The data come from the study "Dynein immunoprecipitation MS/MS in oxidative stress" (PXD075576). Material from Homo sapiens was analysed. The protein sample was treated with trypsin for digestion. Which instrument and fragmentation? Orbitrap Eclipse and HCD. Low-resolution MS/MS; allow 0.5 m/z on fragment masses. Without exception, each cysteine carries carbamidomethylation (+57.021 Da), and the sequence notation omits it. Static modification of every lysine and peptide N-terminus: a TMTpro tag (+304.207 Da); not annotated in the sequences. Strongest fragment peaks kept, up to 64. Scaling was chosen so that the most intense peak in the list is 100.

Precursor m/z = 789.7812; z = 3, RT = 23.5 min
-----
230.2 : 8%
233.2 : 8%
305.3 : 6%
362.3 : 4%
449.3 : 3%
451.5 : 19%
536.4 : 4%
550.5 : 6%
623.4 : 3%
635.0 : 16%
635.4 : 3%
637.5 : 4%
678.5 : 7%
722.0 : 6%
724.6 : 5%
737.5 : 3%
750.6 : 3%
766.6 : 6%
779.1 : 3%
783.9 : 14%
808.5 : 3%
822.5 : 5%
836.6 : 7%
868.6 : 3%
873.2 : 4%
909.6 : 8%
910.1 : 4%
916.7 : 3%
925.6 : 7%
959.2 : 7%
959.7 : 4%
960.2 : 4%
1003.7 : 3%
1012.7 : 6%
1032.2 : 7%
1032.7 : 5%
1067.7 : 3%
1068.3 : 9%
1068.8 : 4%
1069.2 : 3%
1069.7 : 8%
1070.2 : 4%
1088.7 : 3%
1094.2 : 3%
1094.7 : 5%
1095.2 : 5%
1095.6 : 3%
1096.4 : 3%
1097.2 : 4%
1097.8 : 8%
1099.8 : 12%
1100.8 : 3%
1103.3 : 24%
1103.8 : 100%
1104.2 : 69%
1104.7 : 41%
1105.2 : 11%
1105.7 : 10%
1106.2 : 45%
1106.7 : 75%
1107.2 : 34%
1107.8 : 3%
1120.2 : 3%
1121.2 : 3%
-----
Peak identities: [(451.5, "y1+"), (637.5, "y3+"), (724.6, "y4+"), (868.6, "y6+"), (925.6, "y7+"), (1012.7, "y8+"), (1099.8, "y9+"), (766.6, "y10++"), (873.2, "y13++"), (916.7, "y14++"), (1003.7, "y16++"), (362.3, "b1+"), (449.3, "b2+"), (536.4, "b3+"), (623.4, "b4+"), (737.5, "b6+"), (836.6, "b7+"), (635.0, "b8++"), (678.5, "b9++"), (722.0, "b10++"), (750.6, "b11++"), (779.1, "b12++"), (822.5, "b13++"), (909.6, "b15++"), (959.2, "b16++"), (783.9, "p-H2O+++"), (1100.8, "y9+ M+1")]
Sequences that fit:
1. GSSSGGVKSSGGSSSVK	0.99
Modified residues: only the fixed ones
Calculated mass: 2366.3223 Da
Mass error: -0.2 ppm
Intensity explained: 24%
Bonds covered: 15 of 16
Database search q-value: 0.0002
Protein: Keratin, type II cytoskeletal 1 (KRT1, P04264)
Location: 617-633
Organism: Homo sapiens